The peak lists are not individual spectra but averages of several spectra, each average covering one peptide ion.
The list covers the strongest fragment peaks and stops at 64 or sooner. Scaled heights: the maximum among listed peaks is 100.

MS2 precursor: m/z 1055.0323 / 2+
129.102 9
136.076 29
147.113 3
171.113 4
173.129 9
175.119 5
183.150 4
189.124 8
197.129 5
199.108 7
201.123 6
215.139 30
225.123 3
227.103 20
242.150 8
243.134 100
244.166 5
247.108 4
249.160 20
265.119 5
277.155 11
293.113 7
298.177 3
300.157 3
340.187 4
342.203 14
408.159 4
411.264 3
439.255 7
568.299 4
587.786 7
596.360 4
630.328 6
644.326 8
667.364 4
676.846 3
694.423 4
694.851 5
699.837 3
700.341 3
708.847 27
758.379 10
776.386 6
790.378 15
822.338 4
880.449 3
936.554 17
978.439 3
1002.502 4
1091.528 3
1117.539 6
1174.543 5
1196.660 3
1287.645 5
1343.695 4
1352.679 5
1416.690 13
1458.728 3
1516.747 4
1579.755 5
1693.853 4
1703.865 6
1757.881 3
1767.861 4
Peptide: IEVPEVLRPYM[+15.9949]N[+0.9840]GLEYIG
How sure: secure, 99%
Calculated monoisotopic mass: 2108.0500 Da
Matched intensity: 61%
Species: Escherichia coli
Residues the ladder does not order: I1-E2, L7-R8, P9-Y10, L14-E15, I17-G18
Ions assigned: Y immonium (136.076); y2-H2O (171.113); y2 (189.124); int. VP (197.129); int. PE-CO (199.108); a2 (215.139); b2-H2O (225.123); int. PE (227.103); b2 (243.134); int. YI-CO (249.160); int. EY-CO (265.119); int. YI (277.155); int. EY (293.113); int. GLE (300.157); b3 (342.203); int. PYM[+15.9949] (408.159); a4 (411.264); b4 (439.255); b5 (568.299); b6 (667.364); b13²⁺ (758.379); b8 (936.554); b10 (1196.660); b11 (1343.695); b12 (1458.728); y15-CH4SO (1703.865); b15 (1757.881); y15 (1767.861)

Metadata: organism=Escherichia coli. Fragmentation type: HCD.